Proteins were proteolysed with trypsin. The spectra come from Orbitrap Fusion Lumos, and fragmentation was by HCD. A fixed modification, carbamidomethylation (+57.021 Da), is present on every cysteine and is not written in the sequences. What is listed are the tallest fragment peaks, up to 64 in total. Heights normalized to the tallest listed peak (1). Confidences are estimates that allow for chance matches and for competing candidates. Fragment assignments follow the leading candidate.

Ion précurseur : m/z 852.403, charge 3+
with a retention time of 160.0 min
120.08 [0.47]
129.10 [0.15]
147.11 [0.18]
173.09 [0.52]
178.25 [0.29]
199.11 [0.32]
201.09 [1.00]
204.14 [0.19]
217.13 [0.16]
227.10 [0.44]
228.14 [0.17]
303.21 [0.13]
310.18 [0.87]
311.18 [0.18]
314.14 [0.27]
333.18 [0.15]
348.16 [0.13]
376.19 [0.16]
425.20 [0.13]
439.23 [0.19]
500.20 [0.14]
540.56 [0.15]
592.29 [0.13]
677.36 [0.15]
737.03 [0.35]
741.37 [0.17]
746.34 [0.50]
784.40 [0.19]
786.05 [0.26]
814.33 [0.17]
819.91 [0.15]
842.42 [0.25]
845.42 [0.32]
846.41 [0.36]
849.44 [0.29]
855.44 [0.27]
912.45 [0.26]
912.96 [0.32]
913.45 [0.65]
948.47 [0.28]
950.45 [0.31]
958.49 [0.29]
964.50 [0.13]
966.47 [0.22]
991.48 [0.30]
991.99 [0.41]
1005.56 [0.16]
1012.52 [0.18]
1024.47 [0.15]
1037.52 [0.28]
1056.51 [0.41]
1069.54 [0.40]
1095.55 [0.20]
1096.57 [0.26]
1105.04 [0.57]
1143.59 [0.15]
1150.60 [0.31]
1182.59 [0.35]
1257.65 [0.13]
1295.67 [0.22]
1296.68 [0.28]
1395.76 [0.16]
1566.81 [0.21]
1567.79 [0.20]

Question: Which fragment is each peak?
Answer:
147.11: y1 +K
310.18: y2 +Y
425.20: y3 +D
746.34: y6 +SSF
845.42: y7 +V
958.49: y8 +L
1095.55: y9 +H
1182.59: y10 +S
1295.67: y11 +L
1566.81: y14 +GDV
912.45: y17++ +DAA
991.48: y19++ +SA
201.09: b2 +AE
348.16: b3 +F
129.10: y1-H2O
173.09: a2
846.41: p-H2O+++
314.14: int(PES)
500.20: int(PESAD)
120.08: F immonium
912.96: y17++ iso1
913.45: y17++ iso2
991.99: y19++ iso1
1296.68: y11 iso1

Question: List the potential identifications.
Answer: AEFPESADAAGDVLSHLVSSFDYK - 99%

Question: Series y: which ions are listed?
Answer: y1, y2, y3, y6, y7, y8, y9, y10, y11, y14, y17 and y19.

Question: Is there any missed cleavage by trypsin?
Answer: The peptide contains none.

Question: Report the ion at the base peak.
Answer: The ion b2 gives the peak at m/z 201.09; it corresponds to the first 2 residues (AE), charge 1+.